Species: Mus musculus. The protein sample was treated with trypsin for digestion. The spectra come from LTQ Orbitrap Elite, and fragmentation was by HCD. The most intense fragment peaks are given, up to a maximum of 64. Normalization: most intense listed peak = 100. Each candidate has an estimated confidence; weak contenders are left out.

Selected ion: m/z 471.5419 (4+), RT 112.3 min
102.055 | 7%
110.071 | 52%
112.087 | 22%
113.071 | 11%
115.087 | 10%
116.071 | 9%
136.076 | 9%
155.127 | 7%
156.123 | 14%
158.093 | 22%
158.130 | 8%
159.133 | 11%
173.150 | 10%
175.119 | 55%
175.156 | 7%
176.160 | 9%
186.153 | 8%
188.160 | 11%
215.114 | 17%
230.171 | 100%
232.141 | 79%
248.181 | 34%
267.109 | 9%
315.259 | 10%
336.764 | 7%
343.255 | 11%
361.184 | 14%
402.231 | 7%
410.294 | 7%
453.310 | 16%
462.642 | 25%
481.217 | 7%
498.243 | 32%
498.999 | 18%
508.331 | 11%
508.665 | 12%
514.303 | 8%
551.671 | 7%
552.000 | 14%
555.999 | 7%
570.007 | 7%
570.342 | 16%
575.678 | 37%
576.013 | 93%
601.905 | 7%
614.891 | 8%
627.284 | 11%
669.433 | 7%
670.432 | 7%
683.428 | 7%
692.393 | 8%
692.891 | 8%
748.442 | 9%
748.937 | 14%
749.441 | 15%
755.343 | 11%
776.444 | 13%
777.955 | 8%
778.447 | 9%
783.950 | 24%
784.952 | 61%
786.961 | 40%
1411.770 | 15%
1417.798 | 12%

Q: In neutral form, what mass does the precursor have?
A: The calculation (m/z − 1.00728) × 4 returns 1882.138 Da.

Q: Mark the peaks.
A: 175.119 [y1 +R]; 232.141 [y2 +G]; 361.184 [y3 +E]; 498.243 [y4 +H]; 627.284 [y5 +E]; 755.343 [y6 +Q]; 514.303 [y9^3 +K(tmt)AK(tmt)]; 343.255 [b1 +(tmt)-L]; 462.642 [b6^3]; 508.331 [b7^3 +H]; 158.093 [y1-NH3]; 215.114 [y2-NH3]; 481.217 [y4-NH3]; 315.259 [a1]; 102.055 [imm E]; 110.071 [imm H]; 112.087 [imm R-NH3]; 230.171 [tag ion]; 508.665 [b7^3 M+1]

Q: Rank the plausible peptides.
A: (tmt)-LK(tmt)AK(tmt)QEHEGR (99%)

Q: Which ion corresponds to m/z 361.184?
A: The ion y3 accounts for m/z 361.184: the last 3 residues (EGR), charge 1+.

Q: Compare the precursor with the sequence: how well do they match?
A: The expected m/z is 471.5412, making the error +1.5 ppm.

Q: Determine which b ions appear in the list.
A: b1, b6 and b7.